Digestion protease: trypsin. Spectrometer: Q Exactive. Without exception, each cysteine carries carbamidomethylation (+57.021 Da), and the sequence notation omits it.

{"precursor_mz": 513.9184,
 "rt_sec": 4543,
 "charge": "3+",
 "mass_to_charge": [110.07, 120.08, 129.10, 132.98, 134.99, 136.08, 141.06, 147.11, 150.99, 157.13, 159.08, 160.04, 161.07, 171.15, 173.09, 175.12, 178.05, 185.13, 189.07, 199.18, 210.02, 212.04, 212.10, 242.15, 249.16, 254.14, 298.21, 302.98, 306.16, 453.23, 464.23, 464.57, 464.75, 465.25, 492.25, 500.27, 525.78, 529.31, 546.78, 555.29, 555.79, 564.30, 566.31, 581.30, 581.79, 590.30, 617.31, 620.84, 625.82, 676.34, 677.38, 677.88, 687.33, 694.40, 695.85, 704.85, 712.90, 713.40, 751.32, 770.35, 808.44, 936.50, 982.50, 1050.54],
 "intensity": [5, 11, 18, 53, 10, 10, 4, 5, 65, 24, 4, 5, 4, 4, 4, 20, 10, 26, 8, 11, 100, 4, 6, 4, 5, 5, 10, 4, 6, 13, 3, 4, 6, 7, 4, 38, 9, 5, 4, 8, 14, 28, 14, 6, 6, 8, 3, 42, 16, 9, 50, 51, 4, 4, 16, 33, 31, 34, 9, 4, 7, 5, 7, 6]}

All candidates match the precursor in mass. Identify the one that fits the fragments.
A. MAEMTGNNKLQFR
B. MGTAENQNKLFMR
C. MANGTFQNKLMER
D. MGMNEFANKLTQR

Candidate B, MGTAENQNKLFMR.

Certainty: firm, 99%
Assigned peaks: y1 = 175.12, y2 = 306.16, y3 = 453.23, y4 = 566.31, y5 = 694.40, y6 = 808.44, y7 = 936.50, y8 = 1050.54, y8^2 = 525.78, y9^2 = 590.30, y10^2 = 625.82, y11^2 = 676.34, y12^2 = 704.85, b2 = 189.07, y5-NH3 = 677.38, y9-H2O^2 = 581.30, y9-NH3^2 = 581.79, y12-H2O^2 = 695.85, a2 = 161.07, Imm-F = 120.08